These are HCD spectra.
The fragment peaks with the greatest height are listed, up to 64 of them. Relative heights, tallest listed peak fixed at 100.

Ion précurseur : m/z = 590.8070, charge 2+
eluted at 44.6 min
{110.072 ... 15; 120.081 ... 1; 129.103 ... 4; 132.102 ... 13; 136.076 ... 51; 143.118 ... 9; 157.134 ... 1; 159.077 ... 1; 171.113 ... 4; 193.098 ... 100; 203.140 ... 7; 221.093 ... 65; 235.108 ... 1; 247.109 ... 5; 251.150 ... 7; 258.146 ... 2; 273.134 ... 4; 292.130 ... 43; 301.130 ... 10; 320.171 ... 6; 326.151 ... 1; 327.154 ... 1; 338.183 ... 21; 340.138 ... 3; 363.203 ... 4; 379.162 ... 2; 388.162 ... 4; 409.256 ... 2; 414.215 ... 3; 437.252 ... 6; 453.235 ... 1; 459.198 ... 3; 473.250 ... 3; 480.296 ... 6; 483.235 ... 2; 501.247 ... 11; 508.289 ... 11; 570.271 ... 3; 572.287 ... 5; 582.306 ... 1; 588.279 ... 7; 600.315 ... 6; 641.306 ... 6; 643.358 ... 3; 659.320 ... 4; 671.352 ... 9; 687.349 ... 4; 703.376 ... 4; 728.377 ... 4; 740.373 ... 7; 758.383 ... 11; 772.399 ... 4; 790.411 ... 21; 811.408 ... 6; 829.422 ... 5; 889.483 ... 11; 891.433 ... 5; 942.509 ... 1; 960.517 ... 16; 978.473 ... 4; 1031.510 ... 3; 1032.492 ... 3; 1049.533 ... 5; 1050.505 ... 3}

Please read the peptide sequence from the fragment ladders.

The uncharged mass of the precursor at m/z 590.8070 (2+) is 1179.599 Da.

The y ions, taken from the C-terminus, build up from water plus a proton (19.018):
y1 132.102: +113.084 = L/I
y2 203.140: +71.038 = A
y4 453.235: +250.095 = possibly S + Y (order not shown)
y6 703.376: +250.141 = possibly H + L/I (order not shown)
y7 790.411: +87.035 = S
y8 889.483: +99.072 = V
y9 960.517: +71.034 = A
How far from the last y ion to MH+? 220.09 = possibly G + Y (order not shown)

The b series is read from the N-terminus and starts from a proton (1.007):
b2 221.093: +220.086 = possibly G + Y (order not shown)
b3 292.130: +71.037 = A
b(n) 728.377: +436.247 = a gap (residues unknown)
b(n) 891.433: +163.056 = Y
b(n) 978.473: +87.040 = S
Taking water and the last b ion from MH+ leaves 184.12 = possibly A + L/I (order not shown)

That gives [220.086 Da]AVS[250.141 Da]YSAL; these steps do not settle the rest. Any L could be I.

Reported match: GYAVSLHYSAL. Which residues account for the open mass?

Gap 220.086 -> GY (220.085)
Gap 250.141 -> LH (250.143)
Whole peptide: calculated 1179.592 Da, measured 1179.599.

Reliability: 99%
Fragment ions:
132.102	y1
203.140	y2
453.235	y4
703.376	y6
790.411	y7
889.483	y8
960.517	y9
221.093	b2
292.130	b3
728.377	b7
891.433	b8
978.473	b9
572.287	y5-H2O
772.399	y7-H2O
942.509	y9-H2O
193.098	a2
143.118	int AV-CO
159.077	int SA
171.113	int AV
235.108	int YA
251.150	int LH
258.146	int AVS
273.134	int HY-CO
301.130	int HY
320.171	int SLH-H2O
338.183	int SLH
388.162	int HYS
414.215	int LHY
437.252	int VSLH
459.198	int HYSA
501.247	int SLHY
110.072	imm(H)
136.076	imm(Y)